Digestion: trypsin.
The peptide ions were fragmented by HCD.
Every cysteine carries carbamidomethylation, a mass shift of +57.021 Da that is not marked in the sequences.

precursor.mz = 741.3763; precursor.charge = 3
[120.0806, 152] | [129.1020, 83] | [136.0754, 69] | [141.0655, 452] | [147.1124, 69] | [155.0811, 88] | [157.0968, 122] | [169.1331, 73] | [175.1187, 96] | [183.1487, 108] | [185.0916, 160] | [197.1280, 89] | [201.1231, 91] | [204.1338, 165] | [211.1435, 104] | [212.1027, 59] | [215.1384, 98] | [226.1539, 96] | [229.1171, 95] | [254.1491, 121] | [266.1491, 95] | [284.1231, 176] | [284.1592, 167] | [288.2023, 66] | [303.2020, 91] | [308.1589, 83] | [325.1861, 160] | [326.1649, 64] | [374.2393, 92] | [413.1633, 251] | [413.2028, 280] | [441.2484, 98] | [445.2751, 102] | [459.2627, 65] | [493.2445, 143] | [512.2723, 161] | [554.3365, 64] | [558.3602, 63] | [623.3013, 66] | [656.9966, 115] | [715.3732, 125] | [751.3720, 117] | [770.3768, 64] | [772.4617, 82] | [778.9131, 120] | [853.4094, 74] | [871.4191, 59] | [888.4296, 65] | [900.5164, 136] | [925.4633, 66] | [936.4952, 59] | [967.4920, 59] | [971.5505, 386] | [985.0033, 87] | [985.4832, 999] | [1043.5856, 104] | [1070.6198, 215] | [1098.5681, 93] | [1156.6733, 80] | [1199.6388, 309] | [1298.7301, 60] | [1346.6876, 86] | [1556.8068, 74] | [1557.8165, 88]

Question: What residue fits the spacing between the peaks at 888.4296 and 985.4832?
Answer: Difference 97.0536, in line with proline (P) (residue mass 97.0528).

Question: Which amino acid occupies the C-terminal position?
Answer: Arginine (R)

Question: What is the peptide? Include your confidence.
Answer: [+43.0058]-PLPGEEPLFTIPHTQEAFR
Chance of being right: 99%
Runners-up: nothing close

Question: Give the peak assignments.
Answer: imm F (120.0806); b1 (141.0655); y1 (175.1187); a2 (226.1539); b2 (254.1491); internal PGE (284.1231); internal PGEE (413.1633); internal PLFT (459.2627); y8^2 (493.2445); internal PGEEPL (623.3013); y17^3 (656.9966); y6 (751.3720); y13^2 (778.9131); y7 (888.4296); y8 (985.4832); y9 (1098.5681); y11 (1346.6876); y13 (1556.8068); y13 isotope (1557.8165)